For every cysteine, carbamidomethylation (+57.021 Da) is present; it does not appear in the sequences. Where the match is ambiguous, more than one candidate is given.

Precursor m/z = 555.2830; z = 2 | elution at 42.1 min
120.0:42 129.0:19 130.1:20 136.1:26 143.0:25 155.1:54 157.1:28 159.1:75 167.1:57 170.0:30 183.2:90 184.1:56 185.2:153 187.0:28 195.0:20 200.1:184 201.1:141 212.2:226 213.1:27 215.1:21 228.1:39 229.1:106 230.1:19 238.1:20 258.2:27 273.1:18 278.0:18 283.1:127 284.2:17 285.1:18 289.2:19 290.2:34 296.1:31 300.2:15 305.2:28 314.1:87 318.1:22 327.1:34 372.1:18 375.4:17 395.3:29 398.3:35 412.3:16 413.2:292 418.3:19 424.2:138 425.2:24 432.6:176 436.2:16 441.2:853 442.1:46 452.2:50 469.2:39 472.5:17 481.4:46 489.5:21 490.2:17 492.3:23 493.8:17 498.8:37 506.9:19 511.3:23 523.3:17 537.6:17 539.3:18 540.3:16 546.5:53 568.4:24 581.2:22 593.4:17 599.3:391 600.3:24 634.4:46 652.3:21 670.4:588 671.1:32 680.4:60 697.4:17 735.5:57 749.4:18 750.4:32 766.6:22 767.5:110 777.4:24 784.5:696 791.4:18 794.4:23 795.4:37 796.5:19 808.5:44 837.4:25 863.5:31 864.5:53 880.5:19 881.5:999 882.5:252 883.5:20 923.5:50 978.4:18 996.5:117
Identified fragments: {"y1 +R[+10.0083]": 185.2, "y2 +E": 314.1, "y3 +V": 413.2, "y4 +W": 599.3, "y5 +A": 670.4, "y6 +N": 784.5, "y7 +P": 881.5, "y7(2+)": 441.2, "y8 +D": 996.5, "y8(2+)": 498.8, "b2 +ID": 229.1, "b5 +PNA": 511.3, "y1-H2O": 167.1, "y3-H2O": 395.3, "y5-H2O": 652.3, "y6-NH3": 767.5, "y7-H2O": 863.5, "y7-NH3": 864.5, "b2-NH3": 212.2, "b6-NH3": 680.4, "imm W": 159.1, "y4 13C": 600.3, "y7 13C": 882.5}
Putative peptide: IDPNAWVER[+10.0083]
Match probability: 0.99
Molecular formula: C43[13C]6H74N10[15N]4O15; Calculated monoisotopic mass: 1108.5541 Da; Intensity explained: 66%; Bonds covered: 8 of 8; Taxon: Escherichia coli

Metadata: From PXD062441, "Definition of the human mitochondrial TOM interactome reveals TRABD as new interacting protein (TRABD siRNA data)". The sample derives from Homo sapiens. Sample details: strain: HEK293 Flp-In T-REx; material: whole cell lysate; medium: SILAC DMEM high glucose with 10% dialyzed FBS; time: 72 h after siRNA transfection; silac mix: TRABD siRNA versus non-targeting siRNA. The enzyme used for digestion was trypsin. The instrument in this experiment was Orbitrap Ascend; ions were fragmented by HCD. Fragment m/z values are accurate only to about 0.5.